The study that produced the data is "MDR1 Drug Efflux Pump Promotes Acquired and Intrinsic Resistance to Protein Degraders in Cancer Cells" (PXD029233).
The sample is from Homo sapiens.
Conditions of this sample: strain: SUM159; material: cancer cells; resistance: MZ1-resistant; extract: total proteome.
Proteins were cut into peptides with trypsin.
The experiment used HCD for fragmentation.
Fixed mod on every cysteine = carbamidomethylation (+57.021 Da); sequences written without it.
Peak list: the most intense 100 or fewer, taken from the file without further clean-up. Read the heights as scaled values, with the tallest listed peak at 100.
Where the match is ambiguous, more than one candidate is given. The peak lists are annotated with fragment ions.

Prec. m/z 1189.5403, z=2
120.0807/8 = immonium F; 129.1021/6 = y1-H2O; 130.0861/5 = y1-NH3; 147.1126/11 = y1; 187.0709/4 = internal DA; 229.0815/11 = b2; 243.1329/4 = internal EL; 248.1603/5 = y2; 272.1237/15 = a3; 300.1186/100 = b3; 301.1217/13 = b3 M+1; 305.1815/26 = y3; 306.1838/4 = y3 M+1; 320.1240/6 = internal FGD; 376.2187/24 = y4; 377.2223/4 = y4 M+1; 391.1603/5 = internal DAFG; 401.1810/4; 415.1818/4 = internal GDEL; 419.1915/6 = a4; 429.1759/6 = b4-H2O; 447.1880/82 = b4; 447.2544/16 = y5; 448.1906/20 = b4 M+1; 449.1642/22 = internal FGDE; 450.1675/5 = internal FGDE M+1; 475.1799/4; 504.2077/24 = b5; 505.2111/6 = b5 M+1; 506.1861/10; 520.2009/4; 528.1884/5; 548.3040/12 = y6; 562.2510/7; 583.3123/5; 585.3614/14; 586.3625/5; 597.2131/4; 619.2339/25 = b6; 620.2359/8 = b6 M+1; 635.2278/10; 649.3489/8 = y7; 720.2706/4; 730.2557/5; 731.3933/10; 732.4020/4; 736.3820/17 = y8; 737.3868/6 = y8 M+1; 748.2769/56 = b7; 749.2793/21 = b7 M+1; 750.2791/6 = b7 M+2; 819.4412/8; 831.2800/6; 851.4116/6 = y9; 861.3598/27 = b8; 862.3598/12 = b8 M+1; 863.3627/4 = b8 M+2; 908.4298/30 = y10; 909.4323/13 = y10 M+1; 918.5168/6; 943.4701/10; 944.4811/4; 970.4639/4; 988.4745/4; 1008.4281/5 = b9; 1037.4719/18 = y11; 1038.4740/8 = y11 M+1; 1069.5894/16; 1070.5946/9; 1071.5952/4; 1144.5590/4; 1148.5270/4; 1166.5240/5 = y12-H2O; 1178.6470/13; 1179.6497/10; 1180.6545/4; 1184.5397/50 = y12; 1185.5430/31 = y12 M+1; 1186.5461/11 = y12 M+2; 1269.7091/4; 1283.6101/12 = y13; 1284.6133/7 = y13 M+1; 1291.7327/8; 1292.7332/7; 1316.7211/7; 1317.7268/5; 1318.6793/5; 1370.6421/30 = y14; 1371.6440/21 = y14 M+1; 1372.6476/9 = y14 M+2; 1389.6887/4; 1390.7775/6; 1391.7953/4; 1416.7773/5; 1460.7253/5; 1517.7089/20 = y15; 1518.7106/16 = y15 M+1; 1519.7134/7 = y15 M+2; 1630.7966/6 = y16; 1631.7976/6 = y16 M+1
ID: [+42.0106]-ADAFGDELFSVFEGDSTTAAGTK - 99%
Mods: acetylation on the N-terminus | Elemental formula: C104H152N24O40 | Theoretical neutral mass: 2377.0598 Da | Mass error: +2.6 ppm | Cleavages seen: 21 of 22 | Protein match: Exosome RNA helicase MTR4 (MTREX, P42285) | Protein positions: 2-24 | Taxon: Homo sapiens | Order taken from the database: A1-D2